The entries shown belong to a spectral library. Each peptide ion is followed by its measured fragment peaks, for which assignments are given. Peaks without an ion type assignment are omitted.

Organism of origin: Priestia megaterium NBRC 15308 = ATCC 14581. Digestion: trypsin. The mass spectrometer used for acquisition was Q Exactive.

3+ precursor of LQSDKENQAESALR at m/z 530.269
{158.092, 150} y1-NH3+
{175.119, 875} y1+
{225.123, 397} b2-NH3+
{242.150, 324} b2+
{271.174, 267} y2-NH3+
{288.202, 364} y2+
{359.239, 162} y3+
{446.272, 999} y4+
{460.202, 198} int. SDKE
{557.302, 198} y5-H2O+
{575.314, 754} y5+
{646.351, 912} y6+
{665.816, 81} y12-NH3++
{757.387, 192} y7-NH3+
{774.410, 216} y7+
{871.425, 190} y8-NH3+
{888.451, 782} y8+
{999.477, 223} y9-H2O+
{1017.496, 511} y9+
{1128.565, 101} y10-NH3+
{1145.589, 218} y10+
{1347.652, 100} y12+
{1457.689, 123} y13-H2O+
Probability: 99%